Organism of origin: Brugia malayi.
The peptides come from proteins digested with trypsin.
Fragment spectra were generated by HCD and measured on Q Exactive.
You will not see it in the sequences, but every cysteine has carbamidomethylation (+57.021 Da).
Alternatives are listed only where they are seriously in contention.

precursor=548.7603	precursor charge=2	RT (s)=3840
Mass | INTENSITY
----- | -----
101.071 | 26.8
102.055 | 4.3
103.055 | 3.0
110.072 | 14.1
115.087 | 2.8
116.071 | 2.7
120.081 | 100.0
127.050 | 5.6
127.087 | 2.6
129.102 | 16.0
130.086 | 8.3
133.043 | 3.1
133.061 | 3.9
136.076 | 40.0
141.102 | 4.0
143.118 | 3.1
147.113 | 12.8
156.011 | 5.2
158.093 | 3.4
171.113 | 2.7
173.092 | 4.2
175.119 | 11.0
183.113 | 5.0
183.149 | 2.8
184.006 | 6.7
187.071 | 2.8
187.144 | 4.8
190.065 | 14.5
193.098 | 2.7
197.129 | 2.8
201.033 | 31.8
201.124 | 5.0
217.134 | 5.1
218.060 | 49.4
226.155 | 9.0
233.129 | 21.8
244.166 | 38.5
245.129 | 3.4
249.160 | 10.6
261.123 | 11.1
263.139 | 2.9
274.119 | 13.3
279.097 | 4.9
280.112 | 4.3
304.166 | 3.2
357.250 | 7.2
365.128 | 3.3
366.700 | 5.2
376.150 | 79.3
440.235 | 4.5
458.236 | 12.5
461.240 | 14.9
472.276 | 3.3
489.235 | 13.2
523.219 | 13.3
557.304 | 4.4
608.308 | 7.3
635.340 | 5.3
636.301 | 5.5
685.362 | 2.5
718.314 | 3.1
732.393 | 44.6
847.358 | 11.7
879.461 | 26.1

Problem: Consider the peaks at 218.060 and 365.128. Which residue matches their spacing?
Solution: Observed 147.068, residue mass 147.068, matched to phenylalanine (F).

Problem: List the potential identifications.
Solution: GCFPYDIPK
Certainty: 99%

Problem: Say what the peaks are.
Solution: immonium F = 120.081, y1-18 = 129.102, y1-17 = 130.086, immonium C(cam) = 133.043, immonium Y = 136.076, y1 = 147.113, a2 = 190.065, int(FP-28) = 217.134, b2 = 218.060, y2-18 = 226.155, int(PY-28) = 233.129, y2 = 244.166, int(FP) = 245.129, int(PY) = 261.123, int(YD) = 279.097, y3 = 357.250, b3 = 365.128, y6^2+ = 366.700, int(PYD) = 376.150, y7^2+ = 440.235, y4 = 472.276, int(PYDI) = 489.235, int(FPYD) = 523.219, y5 = 635.340, y6 = 732.393, y7 = 879.461

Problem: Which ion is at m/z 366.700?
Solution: m/z 366.700 corresponds to y6^2+, i.e. the last 6 residues (PYDIPK), charge 2+.

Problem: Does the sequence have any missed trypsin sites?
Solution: None.

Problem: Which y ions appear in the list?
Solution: y1, y2, y3, y4, y5, y6 and y7.

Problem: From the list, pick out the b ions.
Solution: b2 and b3.